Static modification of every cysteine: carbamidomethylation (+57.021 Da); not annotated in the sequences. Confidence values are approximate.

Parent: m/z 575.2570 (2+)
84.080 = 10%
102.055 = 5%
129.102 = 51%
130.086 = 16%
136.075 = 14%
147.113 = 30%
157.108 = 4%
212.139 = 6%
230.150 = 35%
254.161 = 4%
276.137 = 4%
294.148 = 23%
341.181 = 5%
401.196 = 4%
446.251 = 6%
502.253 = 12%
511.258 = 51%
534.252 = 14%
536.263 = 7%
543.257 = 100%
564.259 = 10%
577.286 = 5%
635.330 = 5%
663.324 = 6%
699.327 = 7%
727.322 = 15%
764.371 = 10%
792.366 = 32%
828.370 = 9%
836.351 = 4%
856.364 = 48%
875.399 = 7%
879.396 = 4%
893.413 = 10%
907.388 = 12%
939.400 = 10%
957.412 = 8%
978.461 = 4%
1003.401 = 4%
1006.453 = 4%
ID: RPM[Oxidation]YYEM[Oxidation]K 99%
Modified residues: oxidation on M3 and oxidation on M7
Chemical formula: C50H76N12O15S2
Theoretical neutral mass: 1148.4995 Da
Error: -0.0 ppm
Bond coverage: 6 of 7
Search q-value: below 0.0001
Observed mass: 1148.499 Da
Order not fixed by the main ion series: R1-P2
Fragment matches: 84.080 immonium K-NH3, 102.055 immonium E, 129.102 y1-H2O, 130.086 y1-NH3, 136.075 immonium Y, 147.113 y1, 230.150 y2-CH4SO, 254.161 b2, 276.137 y2-H2O, 294.148 y2, 401.196 b3, 536.263 a4, 543.257 precursor-CH4SO^2+, 564.259 b4, 663.324 b5-CH4SO, 699.327 a5, 727.322 b5, 792.366 b6-CH4SO, 828.370 a6, 856.364 b6, 939.400 b7-CH4SO, 1003.401 b7

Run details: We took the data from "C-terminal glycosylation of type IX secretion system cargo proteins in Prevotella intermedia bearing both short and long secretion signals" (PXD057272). This one is from Prevotella intermedia ATCC 25611 = DSM 20706. The sample: strain: ATCC 25611; medium: brain-heart infusion and tryptic soy broth with hemin, vitamin K and cysteine; time: 24 h growth. The proteins were cleaved with trypsin. These spectra were measured on Orbitrap Fusion Lumos.